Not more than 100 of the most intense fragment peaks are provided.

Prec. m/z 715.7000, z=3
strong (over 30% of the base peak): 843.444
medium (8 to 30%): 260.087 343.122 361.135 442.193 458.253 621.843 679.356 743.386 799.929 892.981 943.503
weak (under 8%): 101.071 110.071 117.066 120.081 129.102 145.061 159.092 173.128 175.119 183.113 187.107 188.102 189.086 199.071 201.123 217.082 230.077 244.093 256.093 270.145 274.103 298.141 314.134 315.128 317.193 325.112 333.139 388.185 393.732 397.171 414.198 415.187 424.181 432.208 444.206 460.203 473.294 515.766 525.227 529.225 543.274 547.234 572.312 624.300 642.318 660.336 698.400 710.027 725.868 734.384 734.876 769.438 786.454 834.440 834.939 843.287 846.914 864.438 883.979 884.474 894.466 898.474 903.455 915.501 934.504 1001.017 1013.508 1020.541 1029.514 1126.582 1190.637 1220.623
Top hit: SGDTVSLQDVLDEAIERAAR
Match probability: 0.99
Next best: none in contention
Error: +3.4 ppm | Bonds covered: 15 of 19 | Source protein: Arginine--tRNA ligase (argS, B2UPU8) | Residues: 394-413 | Taxon: Akkermansia muciniphila | Residues whose order the peaks leave open: S1-G2, A14-E16
Peak identities:
175.119: y1
317.193: y3
473.294: y4
786.454: y7
393.732: y7^2
915.501: y8
458.253: y8^2
515.766: y9^2
572.312: y10^2
621.843: y11^2
679.356: y12^2
743.386: y13^2
799.929: y14^2
843.444: y15^2
892.981: y16^2
943.503: y17^2
1001.017: y18^2
145.061: b2
260.087: b3
361.135: b4
460.203: b5
547.234: b6
698.400: y6-NH3
769.438: y7-NH3
898.474: y8-NH3
1013.508: y9-NH3
1126.582: y10-NH3
734.384: y13-H2O^2
734.876: y13-NH3^2
834.440: y15-H2O^2
883.979: y16-H2O^2
934.504: y17-H2O^2
343.122: b4-H2O
442.193: b5-H2O
529.225: b6-H2O
117.066: a2
333.139: a4
432.208: a5
710.027: parent-NH3^3
173.128: int. TV-CO
183.113: int. TV-H2O
187.107: int. VS
189.086: int. DT-CO
199.071: int. DT-H2O
201.123: int. TV
217.082: int. DT
244.093: int. QD
256.093: int. GDT-H2O
274.103: int. GDT
444.206: int. SLQD
101.071: imm(Q)
834.939: y15-H2O^2 13C
884.474: y16-H2O^2 13C

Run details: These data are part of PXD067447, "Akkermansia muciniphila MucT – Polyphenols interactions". The sample is from Akkermansia muciniphila ATCC BAA-835. Sample conditions: strain: MucT (ATCC BAA-835); material: cells; medium: basal medium; treatment: vehicle control; time: 21 h. Protease used: trypsin. Data were collected with HCD fragmentation on Orbitrap Exploris 480.